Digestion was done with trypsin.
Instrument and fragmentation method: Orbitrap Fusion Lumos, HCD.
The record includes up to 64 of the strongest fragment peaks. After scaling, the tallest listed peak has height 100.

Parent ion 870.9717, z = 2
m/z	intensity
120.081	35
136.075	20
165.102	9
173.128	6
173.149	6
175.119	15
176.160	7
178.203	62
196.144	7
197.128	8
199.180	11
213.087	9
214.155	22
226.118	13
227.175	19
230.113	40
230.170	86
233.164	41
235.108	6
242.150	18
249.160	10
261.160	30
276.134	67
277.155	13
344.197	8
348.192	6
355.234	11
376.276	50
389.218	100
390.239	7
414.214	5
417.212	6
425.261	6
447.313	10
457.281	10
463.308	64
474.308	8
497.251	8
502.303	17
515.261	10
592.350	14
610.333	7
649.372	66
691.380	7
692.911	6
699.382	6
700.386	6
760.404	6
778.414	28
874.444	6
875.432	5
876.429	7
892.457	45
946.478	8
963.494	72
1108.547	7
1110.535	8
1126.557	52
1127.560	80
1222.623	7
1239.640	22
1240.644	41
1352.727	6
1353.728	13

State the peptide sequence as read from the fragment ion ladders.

With m/z 870.9717 and charge 2+, the precursor has a neutral mass of 1739.929 Da.

Start at 19.018 (water plus a proton) and follow the y series from the C-terminus:
y1 376.276: +357.258 = K(+229.16)
y2 463.308: +87.032 = S
y3 592.350: +129.042 = E
y4 649.372: +57.022 = G
y5 778.414: +129.042 = E
y6 892.457: +114.043 = N
y7 963.494: +71.037 = A
y8 1126.557: +163.063 = Y
y9 1239.640: +113.083 = L/I
y10 1352.727: +113.087 = L/I
Taking the last y ion from MH+ leaves 388.21 = an open gap

With a proton (1.007) as the starting point, the b ladder from the N-terminus reads:
b2 261.160: +260.153 = a gap (could be F + L/I, in either order)
b3 389.218: +128.058 = Q
b4 502.303: +113.085 = L/I

The steps fix <260.153>QLLYANEGESK[TMT6plex], where a mass stands for residues that they leave open. Each L may be isoleucine.

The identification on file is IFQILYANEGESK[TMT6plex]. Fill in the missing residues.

260.153 Da is IF, whose residues add up to 260.152.
Total: 1739.930 Da calculated, 1739.929 Da from the precursor.

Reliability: very high, 99%
Fragment annotation: 120.081 F immonium, 136.075 Y immonium, 199.180 int IL-CO, 214.155 int QI-CO, 227.175 int IL, 230.170 whole tag, 233.164 a(2), 235.108 int YA, 242.150 int QI, 249.160 int LY-CO, 261.160 b(2), 276.134 int FQ, 277.155 int LY, 348.192 int LYA, 355.234 int QIL, 376.276 y(1), 389.218 b(3), 390.239 int ILY, 463.308 y(2), 474.308 a(4), 502.303 b(4), 592.350 y(3), 649.372 y(4), 760.404 y(5)-H2O, 778.414 y(5), 874.444 y(6)-H2O, 875.432 y(6)-NH3, 892.457 y(6), 963.494 y(7), 1108.547 y(8)-H2O, 1126.557 y(8), 1222.623 y(9)-NH3, 1239.640 y(9), 1352.727 y(10)